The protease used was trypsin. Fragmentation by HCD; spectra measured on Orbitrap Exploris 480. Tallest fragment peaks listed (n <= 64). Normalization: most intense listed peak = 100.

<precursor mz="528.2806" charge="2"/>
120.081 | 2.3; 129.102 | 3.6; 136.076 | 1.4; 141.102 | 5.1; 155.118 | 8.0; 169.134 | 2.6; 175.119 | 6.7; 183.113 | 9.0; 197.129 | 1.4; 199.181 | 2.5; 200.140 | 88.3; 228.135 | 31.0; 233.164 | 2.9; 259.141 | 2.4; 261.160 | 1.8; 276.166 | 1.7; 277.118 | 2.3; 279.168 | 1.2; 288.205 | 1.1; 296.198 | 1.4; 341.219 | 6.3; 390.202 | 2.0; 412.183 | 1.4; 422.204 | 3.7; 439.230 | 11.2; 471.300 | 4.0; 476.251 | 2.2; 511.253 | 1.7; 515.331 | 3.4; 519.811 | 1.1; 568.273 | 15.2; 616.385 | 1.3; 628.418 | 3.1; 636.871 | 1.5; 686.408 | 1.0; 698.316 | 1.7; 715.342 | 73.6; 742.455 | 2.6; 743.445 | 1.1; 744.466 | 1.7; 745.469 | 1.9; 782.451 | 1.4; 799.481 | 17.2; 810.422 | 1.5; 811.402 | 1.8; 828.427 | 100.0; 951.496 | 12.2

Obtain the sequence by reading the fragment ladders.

Charge 2+ and m/z 528.2806 put the neutral mass of the precursor at 1054.547 Da.

Series: y; read from: C-terminus; start: water plus a proton (19.018):
y1 175.119: +156.101 = R
y2 276.166: +101.047 = T
y3 439.230: +163.064 = Y
y4 568.273: +129.043 = E
y5 715.342: +147.069 = F
y6 828.427: +113.085 = L/I
Mass difference, last y ion to MH+: 227.13 = a gap that fits A + R, or L/I + N, or Q + V (order open)

Start at 1.007 (a proton) and follow the b series from the N-terminus:
b2 228.135: +227.128 = a gap that fits A + R, or L/I + N, or Q + V (order open)
b3 341.219: +113.084 = L/I

From these steps alone: <227.128>LFEYTR. Mass does not tell L from I, so L stands for either.

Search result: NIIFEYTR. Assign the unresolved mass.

Gap 227.128 -> NI (227.127)
Peptide mass: 1054.545 Da (calculated).

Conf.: 0.99
Labelled peaks:
120.081	imm. F
136.076	imm. Y
175.119	y1
200.140	a2
228.135	b2
233.164	int IF-28
259.141	y2-17
261.160	int IF
276.166	y2
277.118	int FE
341.219	b3
390.202	int IFE
422.204	y3-17
439.230	y3
568.273	y4
698.316	y5-17
715.342	y5
810.422	y6-18
811.402	y6-17
828.427	y6
Likely also present: SGIGNLNLIR, 2+, precursor 528.81. Ions: y2 288.205, y4 515.331, y5 628.418, y6 742.455, y7 799.481